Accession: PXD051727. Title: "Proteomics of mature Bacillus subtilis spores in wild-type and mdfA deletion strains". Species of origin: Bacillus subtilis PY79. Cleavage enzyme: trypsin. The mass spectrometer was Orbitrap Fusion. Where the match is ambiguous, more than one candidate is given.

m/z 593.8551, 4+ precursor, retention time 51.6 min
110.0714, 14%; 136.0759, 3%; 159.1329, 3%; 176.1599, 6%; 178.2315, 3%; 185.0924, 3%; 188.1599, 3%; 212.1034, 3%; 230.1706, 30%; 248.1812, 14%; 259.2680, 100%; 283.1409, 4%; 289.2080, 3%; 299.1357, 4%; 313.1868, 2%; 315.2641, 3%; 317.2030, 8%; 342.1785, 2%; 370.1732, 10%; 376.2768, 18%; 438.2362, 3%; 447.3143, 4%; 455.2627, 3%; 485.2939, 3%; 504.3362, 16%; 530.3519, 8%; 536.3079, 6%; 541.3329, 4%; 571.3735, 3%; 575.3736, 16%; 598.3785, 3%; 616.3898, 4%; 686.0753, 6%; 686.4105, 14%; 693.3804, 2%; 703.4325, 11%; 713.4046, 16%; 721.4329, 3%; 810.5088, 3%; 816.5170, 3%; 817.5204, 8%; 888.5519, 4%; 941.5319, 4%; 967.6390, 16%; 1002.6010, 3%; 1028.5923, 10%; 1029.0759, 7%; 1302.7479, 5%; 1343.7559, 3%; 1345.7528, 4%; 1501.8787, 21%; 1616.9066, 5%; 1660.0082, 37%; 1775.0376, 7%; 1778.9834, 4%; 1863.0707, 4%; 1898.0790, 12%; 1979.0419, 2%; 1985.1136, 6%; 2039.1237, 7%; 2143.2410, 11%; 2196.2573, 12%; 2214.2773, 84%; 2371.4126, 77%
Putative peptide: [TMT6plex]-SPALN[Deamidated]K[TMT6plex]GYN[Deamidated]SFK[TMT6plex]K[TMT6plex]
Assignment confidence: confident, 99%
Formula: C98[13C]16H182N20[15N]4O29
Calculated mass: 2371.3923 Da
Mass error: -0.4 ppm
Explained intensity: 24%
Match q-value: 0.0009
Protein: Small ribosomal subunit protein uS12 (rpsL, P21472)
Measured neutral mass: 2371.391 Da
Peaks accounted for:
mz,ion
136.0759,Y immonium
230.1706,intact tag
289.2080,a1
317.2030,b1
376.2768,y1
485.2939,b3
598.3785,b4
686.0753,y12+++
686.4105,y12+++ iso1
713.4046,b5
967.6390,y4
1302.7479,y7
1660.0082,y8
1775.0376,y9